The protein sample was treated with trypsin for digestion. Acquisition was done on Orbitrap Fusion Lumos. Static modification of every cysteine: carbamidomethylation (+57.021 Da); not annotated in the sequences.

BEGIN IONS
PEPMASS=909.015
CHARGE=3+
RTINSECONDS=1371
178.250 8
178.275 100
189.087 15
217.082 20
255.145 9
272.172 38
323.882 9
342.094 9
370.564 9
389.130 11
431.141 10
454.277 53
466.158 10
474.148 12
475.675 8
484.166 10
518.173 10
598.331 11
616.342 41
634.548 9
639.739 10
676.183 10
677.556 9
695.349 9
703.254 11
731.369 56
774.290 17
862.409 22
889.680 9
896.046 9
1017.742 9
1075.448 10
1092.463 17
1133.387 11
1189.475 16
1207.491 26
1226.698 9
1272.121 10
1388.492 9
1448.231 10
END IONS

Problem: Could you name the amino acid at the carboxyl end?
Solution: Arginine, R.

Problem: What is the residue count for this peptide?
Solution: The peptide is 25 residues long.

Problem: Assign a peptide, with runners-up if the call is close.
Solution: SEGDEGQADEDEQQDDDMN(deam)GSSLPR
Reliability: 99%

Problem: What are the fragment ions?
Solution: 189.09 a2+ | 217.08 b2+ | 255.15 y2-NH3+ | 272.17 y2+ | 389.13 b4+ | 431.14 int. EGDE | 454.28 y4-H2O+ | 474.15 int. QDDD | 518.17 b5+ | 598.33 y6-H2O+ | 616.34 y6+ | 703.25 b7+ | 731.37 y7+ | 774.29 b8+ | 862.41 y8+ | 1092.46 y10+ | 1133.39 b11+ | 1189.48 y11-H2O+ | 1207.49 y11+

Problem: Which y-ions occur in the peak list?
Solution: y2, y6, y7, y8, y10 and y11.

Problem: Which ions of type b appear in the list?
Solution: b2, b4, b5, b7, b8 and b11.

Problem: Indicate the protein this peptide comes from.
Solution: DNA replication licensing factor MCM6 (MCM6, P53091), residues 206 to 230.